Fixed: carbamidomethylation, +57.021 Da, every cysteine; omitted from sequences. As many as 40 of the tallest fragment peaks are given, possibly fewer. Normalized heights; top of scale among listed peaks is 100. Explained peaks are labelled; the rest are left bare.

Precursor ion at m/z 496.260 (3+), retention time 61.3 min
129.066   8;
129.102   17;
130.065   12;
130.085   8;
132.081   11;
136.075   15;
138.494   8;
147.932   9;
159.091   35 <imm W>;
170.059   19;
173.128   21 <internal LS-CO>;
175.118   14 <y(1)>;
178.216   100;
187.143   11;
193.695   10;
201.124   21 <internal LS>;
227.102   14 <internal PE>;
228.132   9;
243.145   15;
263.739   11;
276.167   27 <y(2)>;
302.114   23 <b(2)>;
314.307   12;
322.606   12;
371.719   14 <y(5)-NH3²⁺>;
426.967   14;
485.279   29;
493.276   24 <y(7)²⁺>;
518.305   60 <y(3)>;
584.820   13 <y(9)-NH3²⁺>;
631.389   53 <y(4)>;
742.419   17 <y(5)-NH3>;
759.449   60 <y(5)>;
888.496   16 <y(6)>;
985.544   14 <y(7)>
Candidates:
1) WDLSPEQIK(+114.04)TR | 99%
Modified residues: a diglycine remnant of ubiquitin on K9
Cleavages seen: 8 of 10
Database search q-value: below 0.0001
Protein's organism: Homo sapiens
Precursor neutral mass: 1485.758 Da
Order not fixed by the main ion series: W1-D2, L3-S4

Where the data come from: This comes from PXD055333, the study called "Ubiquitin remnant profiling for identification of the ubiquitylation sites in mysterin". The sample was prepared from Homo sapiens. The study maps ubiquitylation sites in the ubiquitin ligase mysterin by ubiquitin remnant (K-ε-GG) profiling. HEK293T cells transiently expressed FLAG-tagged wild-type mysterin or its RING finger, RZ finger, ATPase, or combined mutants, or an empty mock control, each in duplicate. For digestion, trypsin was used. Acquisition: HCD on Orbitrap Fusion Lumos.